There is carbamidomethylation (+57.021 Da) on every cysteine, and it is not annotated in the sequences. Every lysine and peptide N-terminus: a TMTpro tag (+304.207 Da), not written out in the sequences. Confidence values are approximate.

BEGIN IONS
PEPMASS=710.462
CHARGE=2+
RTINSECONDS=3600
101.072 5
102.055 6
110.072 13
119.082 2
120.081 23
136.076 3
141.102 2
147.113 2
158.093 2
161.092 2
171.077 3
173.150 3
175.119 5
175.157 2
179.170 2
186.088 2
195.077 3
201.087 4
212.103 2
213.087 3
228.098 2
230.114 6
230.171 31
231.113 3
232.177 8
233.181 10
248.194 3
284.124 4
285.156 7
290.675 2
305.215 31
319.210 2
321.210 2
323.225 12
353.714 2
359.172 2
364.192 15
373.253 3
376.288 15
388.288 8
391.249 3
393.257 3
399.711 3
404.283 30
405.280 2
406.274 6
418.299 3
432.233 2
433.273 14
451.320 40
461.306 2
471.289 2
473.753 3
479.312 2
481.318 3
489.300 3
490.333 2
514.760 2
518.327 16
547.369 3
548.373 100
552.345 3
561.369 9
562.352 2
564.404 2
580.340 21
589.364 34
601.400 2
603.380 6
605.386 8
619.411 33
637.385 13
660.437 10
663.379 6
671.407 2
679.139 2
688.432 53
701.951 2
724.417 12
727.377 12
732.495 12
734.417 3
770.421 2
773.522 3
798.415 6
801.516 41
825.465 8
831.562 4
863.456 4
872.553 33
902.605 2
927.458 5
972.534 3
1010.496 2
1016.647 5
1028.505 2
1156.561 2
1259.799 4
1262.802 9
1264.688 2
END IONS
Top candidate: VNAVIAPK
Confidence in the match: very strong
Also possible: -
Mods: only the fixed ones
Chemical formula: C53[13C]14H116N12[15N]4O16
Theoretical neutral mass: 1418.9106 Da
Intensity explained: 56%
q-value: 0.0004
Source protein: Structural maintenance of chromosomes protein 5 (SMC5, Q8IY18)
Location: 535-542
Measured neutral mass: 1418.909 Da
Assignments: {"y1": 451.320, "y2": 548.373, "y3": 619.411, "y4": 732.495, "y5": 831.562, "y6": 902.605, "y7": 1016.647, "b1": 404.283, "b2": 518.327, "b3": 589.364, "b4": 688.432, "b5": 801.516, "b6": 872.553, "y3-H2O": 601.400, "b4-NH3": 671.407, "a1": 376.288, "a2": 490.333, "a3": 561.369, "a4": 660.437, "a5": 773.522, "precursor-NH3(2+)": 701.951, "internal NA-CO": 158.093, "internal NA": 186.088, "internal NAV": 285.156, "intact tag": 305.215}

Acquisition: Conditions of this sample: organism: Homo sapiens; influenza A virus; strain: A549; material: cells; fraction: F13. The digest was prepared with trypsin. Peptide fragmentation: HCD.